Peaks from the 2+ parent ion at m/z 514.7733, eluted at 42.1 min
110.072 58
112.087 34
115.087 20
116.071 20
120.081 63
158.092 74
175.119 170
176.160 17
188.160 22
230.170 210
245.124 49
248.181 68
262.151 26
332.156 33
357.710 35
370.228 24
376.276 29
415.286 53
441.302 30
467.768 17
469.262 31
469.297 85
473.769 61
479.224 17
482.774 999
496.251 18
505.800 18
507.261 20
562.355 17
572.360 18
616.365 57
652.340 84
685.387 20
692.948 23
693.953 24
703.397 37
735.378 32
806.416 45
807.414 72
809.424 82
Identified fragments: 175.119 [y1 +R], 262.151 [y2 +S], 496.251 [y4 +FS], 652.340 [y6 +GV], 158.092 [y1-NH3], 245.124 [y2-NH3], 332.156 [y3-NH3], 479.224 [y4-NH3], 370.228 [b2-CH4SO], 469.297 [b3-CH4SO], 616.365 [b4-CH4SO], 703.397 [b5-CH4SO], 482.774 [p-CH4SO++], 112.087 [imm. R-NH3], 120.081 [imm. F], 230.170 [intact tag]
Call: (tmt)-M(ox)GVFSSR (0.99)
PTMs: a TMT 6/10/11-plex tag on the N-terminus and oxidation on M1 | Elemental formula: C41[13C]4H74N11[15N]O13S | Mass error: -0.3 ppm | Backbone bonds with an ion: 4 of 6 | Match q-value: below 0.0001 | Protein: Dolichyl-phosphate beta-glucosyltransferase (Alg5, Q9DB25) | Neutral mass: 1027.532 Da | Stretches of unproven order: G2-V3, F4-S5

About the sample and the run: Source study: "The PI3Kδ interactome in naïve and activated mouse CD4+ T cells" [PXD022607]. The origin of the sample is Mus musculus. Experimental condition: material: CD4+ T cell blasts; extract: streptavidin affinity purification; mixed: p110δ-AviTag vs control pull-down, unstimulated vs TCR-stimulated. The digesting enzyme was trypsin. Which instrument and fragmentation? Q Exactive Plus and HCD.